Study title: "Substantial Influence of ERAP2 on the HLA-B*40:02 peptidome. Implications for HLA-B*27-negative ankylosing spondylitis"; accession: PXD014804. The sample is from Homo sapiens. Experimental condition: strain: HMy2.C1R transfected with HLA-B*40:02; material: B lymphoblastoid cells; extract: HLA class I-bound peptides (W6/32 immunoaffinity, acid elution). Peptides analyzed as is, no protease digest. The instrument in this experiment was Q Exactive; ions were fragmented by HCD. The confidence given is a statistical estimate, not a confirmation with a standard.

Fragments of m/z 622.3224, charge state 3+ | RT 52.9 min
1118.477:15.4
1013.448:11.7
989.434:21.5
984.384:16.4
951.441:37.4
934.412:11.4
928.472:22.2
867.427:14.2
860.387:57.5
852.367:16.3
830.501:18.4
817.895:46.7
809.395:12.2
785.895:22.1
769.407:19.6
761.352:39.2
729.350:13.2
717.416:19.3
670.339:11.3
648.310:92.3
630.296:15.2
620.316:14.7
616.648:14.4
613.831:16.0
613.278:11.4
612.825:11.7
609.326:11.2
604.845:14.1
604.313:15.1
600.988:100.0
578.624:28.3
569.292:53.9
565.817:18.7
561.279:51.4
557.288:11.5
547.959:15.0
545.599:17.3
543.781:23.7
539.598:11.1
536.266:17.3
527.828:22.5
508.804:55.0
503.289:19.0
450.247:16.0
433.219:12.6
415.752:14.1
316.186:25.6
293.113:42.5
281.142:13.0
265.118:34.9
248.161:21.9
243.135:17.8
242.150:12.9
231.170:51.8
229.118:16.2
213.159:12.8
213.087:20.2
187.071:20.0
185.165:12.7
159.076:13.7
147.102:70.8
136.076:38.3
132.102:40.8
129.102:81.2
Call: REFQSPDEEM[Oxidation]KKIVL (99%)
Precursor mass error: +2.9 ppm
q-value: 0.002
Protein match: Splicing factor 3B subunit 1 (SF3B1, O75533)
Neutral mass: 1863.945 Da
Identified fragments:
132.102	y1
231.170	y2
503.289	y8(2+)
609.326	y10(2+)
433.219	b3
561.279	b4
281.142	b4(2+)
648.310	b5
860.387	b7
989.434	b8
1118.477	b9
761.352	b12(2+)
817.895	b13(2+)
867.427	b14(2+)
213.159	y2-H2O
630.296	b5-H2O
620.316	a5
600.988	prec-CH4SO(3+)
616.648	prec-NH3(3+)